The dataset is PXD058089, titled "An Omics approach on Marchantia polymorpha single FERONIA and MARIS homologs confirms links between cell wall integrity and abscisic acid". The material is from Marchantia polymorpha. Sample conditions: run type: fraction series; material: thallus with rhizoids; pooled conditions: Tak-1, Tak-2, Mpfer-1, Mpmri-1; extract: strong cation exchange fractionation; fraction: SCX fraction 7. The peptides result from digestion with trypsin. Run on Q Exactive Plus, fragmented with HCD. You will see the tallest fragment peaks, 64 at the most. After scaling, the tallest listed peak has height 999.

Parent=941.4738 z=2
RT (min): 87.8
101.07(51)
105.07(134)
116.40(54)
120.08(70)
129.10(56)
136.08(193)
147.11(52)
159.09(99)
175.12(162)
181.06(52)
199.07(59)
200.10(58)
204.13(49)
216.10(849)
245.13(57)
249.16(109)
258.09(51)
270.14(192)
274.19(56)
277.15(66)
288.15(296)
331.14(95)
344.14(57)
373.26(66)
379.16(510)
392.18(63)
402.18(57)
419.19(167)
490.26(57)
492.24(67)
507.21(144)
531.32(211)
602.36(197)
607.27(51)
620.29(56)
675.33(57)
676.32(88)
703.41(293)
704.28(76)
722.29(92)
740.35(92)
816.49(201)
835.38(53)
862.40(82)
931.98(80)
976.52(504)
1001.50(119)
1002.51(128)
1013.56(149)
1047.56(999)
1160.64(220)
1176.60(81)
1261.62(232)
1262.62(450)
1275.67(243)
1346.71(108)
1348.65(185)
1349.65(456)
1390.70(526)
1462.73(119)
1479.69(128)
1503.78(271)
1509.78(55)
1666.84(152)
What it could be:
1. SQYLDDIAC(cam)LTAGTVVR | confident
Formula: C80H132N22O28S
Intensity explained: 61%
Protein: RuBisCO large subunit-binding protein subunit beta, chloroplastic (AXG93_3040s1370, A0A176VZV5)
Location: 353-369
Matched peaks: y1 175.12; y2 274.19; y3 373.26; y5 531.32; y6 602.36; y7 703.41; y8 816.49; y9 976.52; y10 1047.56; y11 1160.64; y12 1275.67; y13 1390.70; y14 1503.78; y15 1666.84; b2 216.10; b3 379.16; b4 492.24; b5 607.27; b6 722.29; b7 835.38; b2-NH3 199.07; b6-H2O 704.28; internal YL-CO 249.16; internal YL 277.15; internal LDD 344.14; internal YLD 392.18; internal YLDD 507.21; immonium Q 101.07; immonium Y 136.08